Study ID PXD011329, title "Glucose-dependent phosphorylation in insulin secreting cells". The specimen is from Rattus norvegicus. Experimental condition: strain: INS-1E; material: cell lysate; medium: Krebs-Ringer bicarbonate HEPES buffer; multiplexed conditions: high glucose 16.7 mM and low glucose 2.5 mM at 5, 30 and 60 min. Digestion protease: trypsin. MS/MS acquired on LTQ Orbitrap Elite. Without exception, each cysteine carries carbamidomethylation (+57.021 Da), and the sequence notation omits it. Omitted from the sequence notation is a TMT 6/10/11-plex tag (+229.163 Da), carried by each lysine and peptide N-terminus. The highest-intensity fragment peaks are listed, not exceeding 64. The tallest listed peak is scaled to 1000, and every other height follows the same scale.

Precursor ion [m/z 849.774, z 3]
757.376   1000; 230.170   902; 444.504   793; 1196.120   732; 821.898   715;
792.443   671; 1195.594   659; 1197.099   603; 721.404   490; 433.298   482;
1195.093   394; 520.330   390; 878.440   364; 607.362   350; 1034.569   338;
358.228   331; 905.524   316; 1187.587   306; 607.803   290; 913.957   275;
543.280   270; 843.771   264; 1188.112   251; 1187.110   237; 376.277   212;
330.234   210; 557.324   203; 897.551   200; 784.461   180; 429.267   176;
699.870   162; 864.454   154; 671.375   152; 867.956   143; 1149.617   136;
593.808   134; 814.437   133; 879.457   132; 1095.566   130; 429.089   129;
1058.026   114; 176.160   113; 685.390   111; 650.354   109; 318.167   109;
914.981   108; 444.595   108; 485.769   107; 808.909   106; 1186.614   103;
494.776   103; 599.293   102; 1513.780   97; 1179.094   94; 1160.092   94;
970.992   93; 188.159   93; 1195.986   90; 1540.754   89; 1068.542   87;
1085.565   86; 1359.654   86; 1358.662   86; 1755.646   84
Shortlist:
1. QAQQERDELADEIANSSGK (99%)
Mods: only the fixed ones
Matched intensity: 56%
Taxon: Rattus norvegicus
Residues the ladder does not order: L9-A10
Identified fragments: tag ion = 230.170 | a1 = 330.234 | b1 = 358.228 | y1 = 376.277 | b2 = 429.267 | y2 = 433.298 | b6²⁺ = 485.769 | y3 = 520.330 | b7²⁺ = 543.280 | b3 = 557.324 | b8-NH3²⁺ = 599.293 | y4 = 607.362 | b8²⁺ = 607.803 | b4 = 685.390 | b10²⁺ = 699.870 | y5 = 721.404 | b11²⁺ = 757.376 | y6 = 792.443 | b5 = 814.437 | b12²⁺ = 821.898 | parent-H2O³⁺ = 843.771 | b13²⁺ = 878.440 | y7 = 905.524 | b14²⁺ = 913.957 | b15²⁺ = 970.992 | y8 = 1034.569 | b17²⁺ = 1058.026 | b7-NH3 = 1068.542 | b7 = 1085.565